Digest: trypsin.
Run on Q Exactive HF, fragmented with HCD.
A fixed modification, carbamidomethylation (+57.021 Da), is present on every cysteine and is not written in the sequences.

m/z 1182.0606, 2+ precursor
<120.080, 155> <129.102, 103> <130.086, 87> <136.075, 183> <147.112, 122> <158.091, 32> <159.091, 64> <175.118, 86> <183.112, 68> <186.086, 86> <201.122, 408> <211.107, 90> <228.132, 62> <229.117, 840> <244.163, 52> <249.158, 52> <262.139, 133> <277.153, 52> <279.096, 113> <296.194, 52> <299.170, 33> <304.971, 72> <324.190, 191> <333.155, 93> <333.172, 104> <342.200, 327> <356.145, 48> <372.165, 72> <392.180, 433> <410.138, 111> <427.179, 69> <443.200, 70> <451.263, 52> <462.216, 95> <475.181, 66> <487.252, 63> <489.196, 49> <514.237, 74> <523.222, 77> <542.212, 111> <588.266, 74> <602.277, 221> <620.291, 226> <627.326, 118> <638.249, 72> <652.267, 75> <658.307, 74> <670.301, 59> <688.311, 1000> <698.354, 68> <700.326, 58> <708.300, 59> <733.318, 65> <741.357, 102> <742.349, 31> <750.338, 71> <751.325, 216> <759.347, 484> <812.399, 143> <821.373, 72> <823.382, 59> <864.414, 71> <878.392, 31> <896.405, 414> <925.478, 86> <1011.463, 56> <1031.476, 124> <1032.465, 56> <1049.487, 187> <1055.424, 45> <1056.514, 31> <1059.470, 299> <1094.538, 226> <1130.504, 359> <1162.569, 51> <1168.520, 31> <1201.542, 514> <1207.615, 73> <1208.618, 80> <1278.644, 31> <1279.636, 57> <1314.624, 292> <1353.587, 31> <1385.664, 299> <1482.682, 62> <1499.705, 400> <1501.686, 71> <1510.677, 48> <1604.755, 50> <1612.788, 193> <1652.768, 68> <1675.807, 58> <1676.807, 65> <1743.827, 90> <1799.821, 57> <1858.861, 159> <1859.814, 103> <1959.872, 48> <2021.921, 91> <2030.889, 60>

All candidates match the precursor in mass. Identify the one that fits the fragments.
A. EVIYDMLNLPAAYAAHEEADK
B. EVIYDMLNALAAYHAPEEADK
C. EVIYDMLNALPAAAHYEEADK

B - EVIYDMLNALAAYHAPEEADK.

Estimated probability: 99%
Annotated peaks:
| m/z | ion |
|---|---|
| 688.311 | y6 |
| 229.117 | b2 |
| 1201.542 | y11 |
| 759.347 | y7 |
| 392.180 | IYD internal |
| 896.405 | y8 |
| 201.122 | a2 |
| 1499.705 | y14 |
| 1130.504 | y10 |
| 342.200 | b3 |
| 1385.664 | y13 |
| 1059.470 | y9 |
| 1314.624 | y12 |
| 620.291 | b5 |
| 602.277 | b5-18 |
| 751.325 | b6 |
| 1612.788 | y15 |
| 324.190 | b3-18 |
| 1049.487 | b9 |
| 136.075 | imm. Y |
| 1858.861 | y17 |
| 262.139 | y2 |
| 1031.476 | b9-18 |
| 147.112 | y1 |
| 279.096 | YD internal |
| 410.138 | YDM internal |
| 333.172 | y3 |
| 129.102 | y1-18 |
| 741.357 | y14-18^2 |
| 462.216 | y4 |
| 2021.921 | y18 |
| 1743.827 | y16 |
| 211.107 | b2-18 |
| 130.086 | y1-17 |
| 186.086 | NA internal |
| 523.222 | IYDM internal |
| 372.165 | AYH internal |
| 864.414 | b7 |
| 443.200 | AAYH internal |
| 427.179 | APEE internal |
| 733.318 | b6-18 |
| 1676.807 | b15 M+1 |
| 487.252 | b4-18 |
| 228.132 | LN internal |
| 1482.682 | y14-17 |
| 670.301 | y6-18 |
| 1675.807 | b15 |
| 1011.463 | y18^2 |
| 1032.465 | b9-17 |
| 277.153 | IY internal |
| 249.158 | IY-28 internal |
| 1162.569 | b10 |
| 1604.755 | b14 |
| 356.145 | PEE internal |
| 299.170 | LNA internal |
| 158.091 | NA-28 internal |
| 878.392 | y8-18 |